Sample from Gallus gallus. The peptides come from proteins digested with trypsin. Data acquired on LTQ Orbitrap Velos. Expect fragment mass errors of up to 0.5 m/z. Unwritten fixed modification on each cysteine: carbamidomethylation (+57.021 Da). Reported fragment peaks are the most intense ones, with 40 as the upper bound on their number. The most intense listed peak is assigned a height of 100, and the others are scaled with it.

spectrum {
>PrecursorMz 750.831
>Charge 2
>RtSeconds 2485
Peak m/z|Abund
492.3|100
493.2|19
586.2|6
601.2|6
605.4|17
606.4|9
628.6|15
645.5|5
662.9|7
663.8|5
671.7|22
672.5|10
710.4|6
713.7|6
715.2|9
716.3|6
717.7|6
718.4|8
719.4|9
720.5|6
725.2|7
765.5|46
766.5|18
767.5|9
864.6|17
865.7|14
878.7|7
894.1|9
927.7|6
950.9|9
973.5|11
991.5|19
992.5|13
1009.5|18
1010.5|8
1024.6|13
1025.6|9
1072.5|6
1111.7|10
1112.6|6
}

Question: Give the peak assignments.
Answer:
ion	m/z
y4	492.3
y5	605.4
y6	765.5
y7	864.6
y8	1024.6
y11^2+	628.6
b10	1009.5
y12-H2O^2+	662.9
b8-H2O	718.4
b10-H2O	991.5
y4 iso1	493.2
y6 iso1	766.5
b10-H2O iso1	992.5
b10 iso1	1010.5
y8 iso1	1025.6

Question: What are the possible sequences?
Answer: SASGSSCVCLPGYR 0.99

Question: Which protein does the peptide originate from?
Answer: Transmembrane protein 67 (TMEM67, A0A8V0YL98), residues 53 to 66.

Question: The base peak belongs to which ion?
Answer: The ion y4 accounts for m/z 492.3: the last 4 residues (PGYR), charge 1+.

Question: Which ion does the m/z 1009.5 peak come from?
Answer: At m/z 1009.5 the ion is b10, which denotes the first 10 residues (SASGSSCVCL), charge 1+.

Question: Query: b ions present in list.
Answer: b10.